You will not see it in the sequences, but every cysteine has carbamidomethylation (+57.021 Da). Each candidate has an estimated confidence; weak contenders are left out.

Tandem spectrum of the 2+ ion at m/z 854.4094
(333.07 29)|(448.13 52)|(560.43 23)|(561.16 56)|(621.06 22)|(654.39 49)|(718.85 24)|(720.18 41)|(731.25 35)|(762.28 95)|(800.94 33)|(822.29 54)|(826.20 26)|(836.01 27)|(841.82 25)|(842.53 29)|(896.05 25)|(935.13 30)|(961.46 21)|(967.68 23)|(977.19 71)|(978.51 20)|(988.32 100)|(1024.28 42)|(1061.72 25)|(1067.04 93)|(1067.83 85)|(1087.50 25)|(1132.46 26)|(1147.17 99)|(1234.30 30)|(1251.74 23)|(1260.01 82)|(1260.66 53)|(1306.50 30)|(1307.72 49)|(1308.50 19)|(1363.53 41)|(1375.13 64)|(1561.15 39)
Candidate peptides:
1) IACEM(ox)VEQGLIDWK | 99%
Calculated monoisotopic mass: 1706.8008 Da | Matched intensity: 43% | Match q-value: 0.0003 | Organism: Akkermansia muciniphila
Matched peaks:
y2	333.07
y3	448.13
y4	561.16
b5	621.06
b6	720.18
y6	731.25
y12 2+	762.28
b8	977.19
y8	988.32
y9	1087.50
b10	1147.17
y10	1234.30
b11	1260.66
y11	1363.53

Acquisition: Biological source: Akkermansia muciniphila ATCC BAA-835. Sample conditions: strain: Muc T (ATCC BAA-835); material: cells; genotype: wild type; medium: basal medium with 0.5% purified mucin; time: 15 h. The proteins underwent trypsin digestion. Instrument and fragmentation method: LTQ Orbitrap, CID. Fragment m/z values are accurate only to about 0.5.